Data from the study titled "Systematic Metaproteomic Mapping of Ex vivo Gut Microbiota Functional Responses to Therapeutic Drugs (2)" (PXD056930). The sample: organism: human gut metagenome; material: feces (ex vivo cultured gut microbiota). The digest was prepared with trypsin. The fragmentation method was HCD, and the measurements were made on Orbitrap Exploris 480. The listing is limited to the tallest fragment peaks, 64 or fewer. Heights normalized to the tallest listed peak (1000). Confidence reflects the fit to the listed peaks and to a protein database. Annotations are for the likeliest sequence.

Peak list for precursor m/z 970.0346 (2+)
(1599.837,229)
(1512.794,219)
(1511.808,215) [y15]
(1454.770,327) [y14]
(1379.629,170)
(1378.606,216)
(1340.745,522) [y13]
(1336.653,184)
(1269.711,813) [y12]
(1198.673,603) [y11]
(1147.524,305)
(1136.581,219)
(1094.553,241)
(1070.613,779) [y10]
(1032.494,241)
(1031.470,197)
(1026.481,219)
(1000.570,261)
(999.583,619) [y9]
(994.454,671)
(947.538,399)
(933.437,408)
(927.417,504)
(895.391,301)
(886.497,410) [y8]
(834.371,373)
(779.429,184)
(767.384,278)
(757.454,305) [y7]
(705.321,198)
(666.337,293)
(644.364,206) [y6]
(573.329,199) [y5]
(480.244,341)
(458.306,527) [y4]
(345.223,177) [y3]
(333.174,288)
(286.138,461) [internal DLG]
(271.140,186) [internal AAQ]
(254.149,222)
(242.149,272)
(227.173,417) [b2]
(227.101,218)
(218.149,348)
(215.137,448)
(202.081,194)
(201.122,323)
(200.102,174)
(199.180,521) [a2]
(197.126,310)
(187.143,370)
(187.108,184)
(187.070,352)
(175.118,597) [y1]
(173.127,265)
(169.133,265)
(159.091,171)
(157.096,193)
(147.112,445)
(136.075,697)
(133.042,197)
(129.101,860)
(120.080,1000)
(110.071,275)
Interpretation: LLNSGNAAQALELADLGIR 99%
Chemical formula: C83H143N25O28; Precursor error: +0.6 ppm; Share of listed intensity explained: 35%; Cleavages seen: 15 of 18; Observed mass: 1938.055 Da